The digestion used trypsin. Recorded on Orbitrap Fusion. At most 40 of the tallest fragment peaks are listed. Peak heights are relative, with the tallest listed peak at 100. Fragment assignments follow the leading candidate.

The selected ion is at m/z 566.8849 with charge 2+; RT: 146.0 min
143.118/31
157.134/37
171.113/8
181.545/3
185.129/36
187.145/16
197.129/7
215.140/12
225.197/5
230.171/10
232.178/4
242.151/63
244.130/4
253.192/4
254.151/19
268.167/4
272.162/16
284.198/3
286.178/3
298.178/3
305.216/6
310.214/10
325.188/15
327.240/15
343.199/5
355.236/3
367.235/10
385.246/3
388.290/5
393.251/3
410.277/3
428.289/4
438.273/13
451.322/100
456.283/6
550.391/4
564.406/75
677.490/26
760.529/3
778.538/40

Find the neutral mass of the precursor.
1131.755 Da, where the mass equals 2 times (m/z − 1.00728).

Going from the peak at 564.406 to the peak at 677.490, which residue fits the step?
Observed difference: 113.084. Matching residue: leucine or isoleucine (L/I). Residue mass: 113.084.

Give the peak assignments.
internal-LG-CO 143.118 | a2 157.134 | internal-LG 171.113 | b2 185.129 | internal-IT-CO 187.145 | internal-IT-H2O 197.129 | internal-IT 215.140 | b3 242.151 | internal-GIT-H2O 254.151 | internal-GIT 272.162 | internal-LGI 284.198 | whole tag 305.216 | a4 327.240 | b4 355.236 | internal-LGIT 385.246 | a5 428.289 | b5-H2O 438.273 | y1 451.322 | b5 456.283 | y2 564.406 | y3 677.490 | y4-H2O 760.529 | y4 778.538

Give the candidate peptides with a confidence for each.
ALGITLIK(+304.21) 99%

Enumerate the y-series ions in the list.
y1, y2, y3 and y4.

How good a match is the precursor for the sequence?
The m/z should be 566.8849 in theory, so the error is +0.1 ppm.